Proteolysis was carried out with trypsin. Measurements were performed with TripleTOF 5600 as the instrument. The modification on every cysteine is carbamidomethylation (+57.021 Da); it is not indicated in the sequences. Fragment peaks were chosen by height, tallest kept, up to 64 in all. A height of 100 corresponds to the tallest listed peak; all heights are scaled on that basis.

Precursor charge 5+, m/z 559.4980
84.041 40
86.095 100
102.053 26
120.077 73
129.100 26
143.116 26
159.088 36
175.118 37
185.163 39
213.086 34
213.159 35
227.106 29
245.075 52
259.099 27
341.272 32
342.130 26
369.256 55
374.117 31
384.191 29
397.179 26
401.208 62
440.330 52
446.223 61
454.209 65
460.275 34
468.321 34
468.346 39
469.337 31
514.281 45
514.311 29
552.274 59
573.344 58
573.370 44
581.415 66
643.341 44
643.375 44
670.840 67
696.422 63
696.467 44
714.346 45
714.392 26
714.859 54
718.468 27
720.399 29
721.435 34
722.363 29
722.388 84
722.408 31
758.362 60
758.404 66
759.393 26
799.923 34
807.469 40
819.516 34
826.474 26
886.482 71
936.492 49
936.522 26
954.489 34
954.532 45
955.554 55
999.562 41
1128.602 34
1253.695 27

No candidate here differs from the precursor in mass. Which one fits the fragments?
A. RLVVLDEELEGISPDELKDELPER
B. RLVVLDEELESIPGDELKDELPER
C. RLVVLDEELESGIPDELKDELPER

Answer: A
b and y ions that find a matching peak: 14 for A, 11 for B and 12 for C.

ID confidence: secure
Fragment ions: 86.095 imm L/I, 102.053 imm E, 175.118 y1, 341.272 a3, 342.130 PDE internal, 369.256 b3, 374.117 DEE internal, 384.191 y3-NH3, 401.208 y3, 440.330 a4, 468.321 b4, 581.415 b5, 643.341 y5, 670.840 y11++, 714.346 y12++, 758.362 y6, 807.469 b7-H2O, 936.522 b8-H2O, 954.489 b17++, 954.532 b8, 999.562 y8, 1128.602 y9, 1253.695 b11